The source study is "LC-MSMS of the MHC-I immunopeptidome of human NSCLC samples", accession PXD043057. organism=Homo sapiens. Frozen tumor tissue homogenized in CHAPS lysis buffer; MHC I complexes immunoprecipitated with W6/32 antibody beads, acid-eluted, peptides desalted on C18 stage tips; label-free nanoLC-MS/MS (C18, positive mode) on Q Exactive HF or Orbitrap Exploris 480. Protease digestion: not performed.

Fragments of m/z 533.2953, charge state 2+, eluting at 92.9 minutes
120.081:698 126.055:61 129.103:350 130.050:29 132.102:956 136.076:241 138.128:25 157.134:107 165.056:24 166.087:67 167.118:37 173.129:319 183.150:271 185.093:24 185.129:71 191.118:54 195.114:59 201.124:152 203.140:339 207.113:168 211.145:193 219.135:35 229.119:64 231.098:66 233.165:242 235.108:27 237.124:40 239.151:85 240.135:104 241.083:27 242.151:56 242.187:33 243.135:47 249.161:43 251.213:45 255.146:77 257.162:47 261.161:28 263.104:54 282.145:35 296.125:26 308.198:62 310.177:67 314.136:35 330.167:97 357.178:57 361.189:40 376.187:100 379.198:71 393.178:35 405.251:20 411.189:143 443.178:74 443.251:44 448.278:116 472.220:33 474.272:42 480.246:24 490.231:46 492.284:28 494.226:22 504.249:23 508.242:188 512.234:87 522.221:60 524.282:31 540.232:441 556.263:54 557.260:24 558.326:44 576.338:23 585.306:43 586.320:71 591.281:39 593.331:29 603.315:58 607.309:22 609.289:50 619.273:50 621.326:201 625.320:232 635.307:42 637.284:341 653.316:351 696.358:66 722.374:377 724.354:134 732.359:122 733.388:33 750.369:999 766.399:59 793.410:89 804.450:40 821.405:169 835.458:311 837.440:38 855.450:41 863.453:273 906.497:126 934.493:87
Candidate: LPPPSEELAL
How sure: almost certain, 99%
Elemental formula: C49H80N10O16; Precursor error: +0.6 ppm; Intensity explained: 53%; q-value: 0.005; Observed mass: 1064.576 Da; Residues the ladder does not order: L1-P2
Annotation:
  132.102 y1
  183.150 a2
  185.129 y2-H2O
  203.140 y2
  211.145 b2
  282.145 internal PPS
  296.125 internal PSE-H2O
  308.198 b3
  314.136 internal PSE
  379.198 internal PPPS
  405.251 b4
  411.189 internal PPSE
  443.178 internal PSEE
  474.272 b5-H2O
  492.284 b5
  508.242 internal PPPSE
  540.232 internal PPSEE
  556.263 internal PSEEL
  593.331 a6
  603.315 b6-H2O
  621.326 b6
  637.284 internal PPPSEE
  653.316 internal PPSEEL
  722.374 a7
  732.359 b7-H2O
  750.369 b7
  835.458 a8
  837.440 y8-H2O
  855.450 y8
  863.453 b8
  906.497 a9
  934.493 b9